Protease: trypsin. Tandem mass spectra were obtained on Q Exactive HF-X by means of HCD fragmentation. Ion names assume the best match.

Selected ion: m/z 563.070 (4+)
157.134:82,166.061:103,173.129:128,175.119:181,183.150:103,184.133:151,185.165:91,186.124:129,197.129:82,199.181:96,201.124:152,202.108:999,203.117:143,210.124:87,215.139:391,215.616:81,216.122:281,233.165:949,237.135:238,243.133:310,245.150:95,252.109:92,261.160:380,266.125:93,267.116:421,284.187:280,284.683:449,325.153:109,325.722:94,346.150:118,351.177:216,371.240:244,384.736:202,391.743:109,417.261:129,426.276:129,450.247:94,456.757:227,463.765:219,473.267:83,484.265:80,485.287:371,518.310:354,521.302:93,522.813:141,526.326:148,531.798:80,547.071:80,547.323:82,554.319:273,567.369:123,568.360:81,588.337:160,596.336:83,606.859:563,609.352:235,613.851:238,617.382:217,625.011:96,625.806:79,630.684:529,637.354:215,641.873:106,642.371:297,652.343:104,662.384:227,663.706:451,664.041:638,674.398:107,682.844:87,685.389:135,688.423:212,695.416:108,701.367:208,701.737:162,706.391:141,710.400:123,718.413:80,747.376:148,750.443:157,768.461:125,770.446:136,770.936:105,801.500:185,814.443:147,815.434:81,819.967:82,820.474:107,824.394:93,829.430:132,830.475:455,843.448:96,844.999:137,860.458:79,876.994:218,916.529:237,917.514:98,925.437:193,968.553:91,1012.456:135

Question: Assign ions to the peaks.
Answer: 417.261 (y3), 554.319 (y4), 351.177 (y5++), 814.443 (y6), 641.873 (y10++), 706.391 (y11++), 770.446 (y12++), 819.967 (y13++), 876.994 (y14++), 630.684 (y15+++), 473.267 (y15++++), 663.706 (y16+++), 261.160 (b2), 710.400 (b6), 484.265 (b8++), 718.413 (b12++), 637.354 (y5-CH4SO), 750.443 (y6-CH4SO), 844.999 (y14-CH4SO++), 820.474 (b7-H2O), 531.798 (b9-H2O++), 596.336 (b10-H2O++), 233.165 (a2), 547.071 (prec-CH4SO++++), 450.247 (internal VHNV), 547.323 (prec-CH4SO++++ isotope), 664.041 (y16+++ isotope)

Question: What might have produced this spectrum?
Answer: FLVHNVKELELLLM[+15.9949]HNRK (99%)